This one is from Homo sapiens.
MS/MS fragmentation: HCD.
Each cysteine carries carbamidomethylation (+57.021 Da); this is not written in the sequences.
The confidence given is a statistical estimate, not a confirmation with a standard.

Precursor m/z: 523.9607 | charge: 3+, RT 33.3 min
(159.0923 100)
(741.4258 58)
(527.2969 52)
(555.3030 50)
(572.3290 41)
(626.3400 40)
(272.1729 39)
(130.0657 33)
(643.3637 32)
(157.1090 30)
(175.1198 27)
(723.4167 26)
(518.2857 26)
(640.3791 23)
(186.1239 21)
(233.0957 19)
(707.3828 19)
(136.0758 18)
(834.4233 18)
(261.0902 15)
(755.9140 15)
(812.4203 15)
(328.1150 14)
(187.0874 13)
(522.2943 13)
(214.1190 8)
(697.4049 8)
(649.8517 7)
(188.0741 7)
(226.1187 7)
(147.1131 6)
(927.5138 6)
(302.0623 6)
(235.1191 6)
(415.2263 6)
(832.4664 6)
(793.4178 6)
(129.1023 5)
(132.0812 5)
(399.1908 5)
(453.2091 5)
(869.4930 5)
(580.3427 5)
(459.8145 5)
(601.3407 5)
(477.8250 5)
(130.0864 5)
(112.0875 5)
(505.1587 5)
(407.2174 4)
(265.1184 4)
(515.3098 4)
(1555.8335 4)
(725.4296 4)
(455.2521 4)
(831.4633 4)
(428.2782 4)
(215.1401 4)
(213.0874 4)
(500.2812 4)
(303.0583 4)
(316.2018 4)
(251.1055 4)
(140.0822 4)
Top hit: RQLELTWAGSRPR
Match probability: 99%
Mods: none | Formula: C68H112N24O19 | Monoisotopic mass: 1568.8536 Da | Precursor mass error: +4.3 ppm | Intensity explained: 66% | Backbone bonds with an ion: 10 of 12 | Species: Homo sapiens
Fragment ions:
(159.0923 100) [Imm-W]
(741.4258 58) [b6]
(527.2969 52) [b4]
(555.3030 50) [y5-NH3]
(572.3290 41) [y5]
(626.3400 40) [y6-NH3]
(272.1729 39) [y2]
(130.0657 33) [unassigned]
(643.3637 32) [y6]
(157.1090 30) [y1-H2O]
(175.1198 27) [y1]
(723.4167 26) [b6-H2O]
(518.2857 26) [parent-NH3+++]
(640.3791 23) [b5]
(186.1239 21) [unassigned]
(233.0957 19) [unassigned]
(707.3828 19) [y12++]
(136.0758 18) [unassigned]
(834.4233 18) [unassigned]
(261.0902 15) [unassigned]
(755.9140 15) [unassigned]
(812.4203 15) [y7-NH3]
(328.1150 14) [unassigned]
(187.0874 13) [unassigned]
(522.2943 13) [y9++]
(214.1190 8) [unassigned]
(697.4049 8) [unassigned]
(649.8517 7) [b11++]
(188.0741 7) [unassigned]
(226.1187 7) [unassigned]
(147.1131 6) [unassigned]
(927.5138 6) [b7]
(302.0623 6) [unassigned]
(235.1191 6) [unassigned]
(415.2263 6) [y7++]
(832.4664 6) [unassigned]
(793.4178 6) [unassigned]
(129.1023 5) [unassigned]
(132.0812 5) [unassigned]
(399.1908 5) [unassigned]
(453.2091 5) [unassigned]
(869.4930 5) [unassigned]
(580.3427 5) [unassigned]
(459.8145 5) [unassigned]
(601.3407 5) [unassigned]
(477.8250 5) [unassigned]
(130.0864 5) [unassigned]
(112.0875 5) [Imm-R-NH3]
(505.1587 5) [unassigned]
(407.2174 4) [unassigned]
(265.1184 4) [unassigned]
(515.3098 4) [y4]
(1555.8335 4) [unassigned]
(725.4296 4) [unassigned]
(455.2521 4) [b7-H2O++]
(831.4633 4) [unassigned]
(428.2782 4) [y3]
(215.1401 4) [internal LT]
(213.0874 4) [unassigned]
(500.2812 4) [unassigned]
(303.0583 4) [unassigned]
(316.2018 4) [unassigned]
(251.1055 4) [unassigned]
(140.0822 4) [unassigned]